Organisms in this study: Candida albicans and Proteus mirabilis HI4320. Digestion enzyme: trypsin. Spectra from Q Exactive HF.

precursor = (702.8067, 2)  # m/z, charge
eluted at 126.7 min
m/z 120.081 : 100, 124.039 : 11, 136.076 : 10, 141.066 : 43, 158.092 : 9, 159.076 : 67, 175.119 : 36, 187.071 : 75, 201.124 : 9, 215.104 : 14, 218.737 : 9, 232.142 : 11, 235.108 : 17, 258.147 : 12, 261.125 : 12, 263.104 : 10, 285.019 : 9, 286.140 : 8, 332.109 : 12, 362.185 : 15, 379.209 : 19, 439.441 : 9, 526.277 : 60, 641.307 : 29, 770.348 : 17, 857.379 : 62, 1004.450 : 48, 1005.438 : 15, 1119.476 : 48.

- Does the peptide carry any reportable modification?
  No, none to report.

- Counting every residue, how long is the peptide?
  Number of residues: 12.

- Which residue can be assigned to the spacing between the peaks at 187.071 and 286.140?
  The spacing of 99.069 matches valine (V), whose residue mass is 99.068.

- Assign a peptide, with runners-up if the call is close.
  GEVDFSEDFFGR (0.99)

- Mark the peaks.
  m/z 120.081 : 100 imm(F), 124.039 : 11 ?, 136.076 : 10 ?, 141.066 : 43 ?, 158.092 : 9 y1-NH3+, 159.076 : 67 a2+, 175.119 : 36 y1+, 187.071 : 75 b2+, 201.124 : 9 ?, 215.104 : 14 internal VD, 218.737 : 9 ?, 232.142 : 11 y2+, 235.108 : 17 internal FS, 258.147 : 12 a3+, 261.125 : 12 ?, 263.104 : 10 internal DF, 285.019 : 9 ?, 286.140 : 8 b3+, 332.109 : 12 internal SED, 362.185 : 15 y3-NH3+, 379.209 : 19 y3+, 439.441 : 9 ?, 526.277 : 60 y4+, 641.307 : 29 y5+, 770.348 : 17 y6+, 857.379 : 62 y7+, 1004.450 : 48 y8+, 1005.438 : 15 ?, 1119.476 : 48 y9+.

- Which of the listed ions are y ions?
  y1, y2, y3, y4, y5, y6, y7, y8 and y9.